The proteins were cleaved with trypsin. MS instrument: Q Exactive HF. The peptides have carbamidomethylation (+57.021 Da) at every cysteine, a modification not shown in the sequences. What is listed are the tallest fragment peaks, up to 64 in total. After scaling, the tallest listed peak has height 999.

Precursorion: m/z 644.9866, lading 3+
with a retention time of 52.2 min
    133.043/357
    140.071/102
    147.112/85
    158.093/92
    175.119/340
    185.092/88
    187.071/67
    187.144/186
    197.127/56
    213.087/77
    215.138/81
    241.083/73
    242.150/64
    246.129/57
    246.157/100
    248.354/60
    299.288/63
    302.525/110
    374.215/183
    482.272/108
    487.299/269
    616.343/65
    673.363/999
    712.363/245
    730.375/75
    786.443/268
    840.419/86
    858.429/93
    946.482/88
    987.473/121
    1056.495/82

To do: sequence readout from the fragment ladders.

Given a precursor m/z of 644.9866 and a charge of 3+, the neutral mass equals 1931.938 Da.

Start at 19.018 (water plus a proton) and follow the y series from the C-terminus:
y1 175.119: +156.101 = R
y2 246.157: +71.038 = A
y3 374.215: +128.058 = Q
y4 487.299: +113.084 = L/I
y5 616.343: +129.044 = E
y6 673.363: +57.020 = G
y7 786.443: +113.080 = L/I
y8 946.482: +160.039 = C(+57.02)
Spacing between the final y ion and MH+: 986.46 = a gap (residues unknown)

b ladder (N-terminus first), start = proton (1.007):
b ion 730.375: +729.368 = a gap (residues unknown)
b ion 858.429: +128.054 = Q
b ion 987.473: +129.044 = E

So far the sequence reads <729.368>QECLGELQAR, with masses in place of the unread parts. Each L may be isoleucine.

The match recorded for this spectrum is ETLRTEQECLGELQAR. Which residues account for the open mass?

729.368 Da is ETLRTE, whose residues add up to 729.366.
The peptide's calculated mass is 1931.937 Da.

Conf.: 99%
Peak annotations: 133.043 [imm. C(cam)], 158.093 [y1-NH3+], 175.119 [y1+], 187.071 [internal-GE], 187.144 [internal-TL-CO], 197.127 [internal-TL-H2O], 213.087 [b2-H2O+], 215.138 [internal-TL], 242.150 [internal-LQ], 246.157 [y2+], 374.215 [y3+], 482.272 [b4-H2O+], 487.299 [y4+], 616.343 [y5+], 673.363 [y6+], 712.363 [b6-H2O+], 730.375 [b6+], 786.443 [y7+], 840.419 [b7-H2O+], 858.429 [b7+], 946.482 [y8+], 987.473 [b8+]